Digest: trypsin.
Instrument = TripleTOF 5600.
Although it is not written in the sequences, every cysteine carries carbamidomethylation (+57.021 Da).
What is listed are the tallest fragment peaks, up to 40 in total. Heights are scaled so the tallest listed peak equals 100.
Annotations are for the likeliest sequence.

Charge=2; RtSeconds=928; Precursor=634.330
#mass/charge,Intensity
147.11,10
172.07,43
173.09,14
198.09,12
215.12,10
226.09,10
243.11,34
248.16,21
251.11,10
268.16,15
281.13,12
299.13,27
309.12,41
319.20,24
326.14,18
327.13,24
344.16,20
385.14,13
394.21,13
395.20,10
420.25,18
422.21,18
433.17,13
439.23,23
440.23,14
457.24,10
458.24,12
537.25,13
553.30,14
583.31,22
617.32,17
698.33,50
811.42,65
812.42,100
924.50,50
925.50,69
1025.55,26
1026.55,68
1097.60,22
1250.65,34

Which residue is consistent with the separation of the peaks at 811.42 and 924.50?
The residue mass of leucine or isoleucine (L/I) is 113.08, which matches the gap of 113.08.

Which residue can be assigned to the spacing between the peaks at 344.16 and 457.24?
gap=113.08; residue=leucine or isoleucine (L/I); residue mass=113.08

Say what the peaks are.
| m/z | ion |
|---|---|
| 147.11 | y1 +K |
| 248.16 | y2 +T |
| 319.20 | y3 +A |
| 420.25 | y4 +T |
| 583.31 | y5 +Y |
| 698.33 | y6 +D |
| 811.42 | y7 +L |
| 924.50 | y8 +L |
| 1025.55 | y9 +T |
| 172.07 | b2 +GN |
| 243.11 | b3 +A |
| 344.16 | b4 +T |
| 457.24 | b5 +L |
| 226.09 | b3-NH3 |
| 326.14 | b4-H2O |
| 327.13 | b4-NH3 |
| 439.23 | b5-H2O |
| 553.30 | b6-NH3 |
| 173.09 | int AT |

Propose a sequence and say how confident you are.
1. GNATLLDYTATK (prob. 99%)